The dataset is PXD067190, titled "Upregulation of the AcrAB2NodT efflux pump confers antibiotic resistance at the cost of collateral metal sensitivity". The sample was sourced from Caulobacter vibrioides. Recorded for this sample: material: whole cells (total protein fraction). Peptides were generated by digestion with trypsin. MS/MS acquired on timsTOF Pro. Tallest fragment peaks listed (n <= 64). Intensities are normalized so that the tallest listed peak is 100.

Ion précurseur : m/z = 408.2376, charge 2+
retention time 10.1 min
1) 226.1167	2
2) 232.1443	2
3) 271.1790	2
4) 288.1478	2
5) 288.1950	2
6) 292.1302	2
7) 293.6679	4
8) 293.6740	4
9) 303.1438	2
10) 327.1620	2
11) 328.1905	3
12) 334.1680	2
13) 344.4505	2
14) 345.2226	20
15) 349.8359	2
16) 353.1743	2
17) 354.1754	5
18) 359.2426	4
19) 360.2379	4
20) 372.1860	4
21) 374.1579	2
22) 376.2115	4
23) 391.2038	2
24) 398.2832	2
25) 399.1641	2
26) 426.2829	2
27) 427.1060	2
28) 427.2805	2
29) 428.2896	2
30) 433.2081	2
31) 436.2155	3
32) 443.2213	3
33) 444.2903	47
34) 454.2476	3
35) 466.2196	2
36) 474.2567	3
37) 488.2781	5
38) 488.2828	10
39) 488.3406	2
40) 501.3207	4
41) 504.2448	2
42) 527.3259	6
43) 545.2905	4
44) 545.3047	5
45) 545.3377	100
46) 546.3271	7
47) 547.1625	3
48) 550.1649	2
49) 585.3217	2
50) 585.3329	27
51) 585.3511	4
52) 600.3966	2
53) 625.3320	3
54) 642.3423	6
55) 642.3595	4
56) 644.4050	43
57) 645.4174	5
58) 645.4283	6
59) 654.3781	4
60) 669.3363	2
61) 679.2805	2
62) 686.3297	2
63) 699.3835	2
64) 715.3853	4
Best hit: GNVTVIGR
Match confidence: confident
PTMs: none | Molecular formula: C34H62N12O11 | Error: -6.7 ppm | Bond coverage: 4 of 7 | Taxon: Caulobacter vibrioides | Precursor neutral mass: 814.461 Da
Interpreted peaks:
m/z 345.22: y3 +IGR
m/z 444.29: y4 +V
m/z 545.34: y5 +T
m/z 644.41: y6 +V
m/z 372.19: b4
m/z 426.28: y4-18
m/z 527.33: y5-18
m/z 354.18: b4-18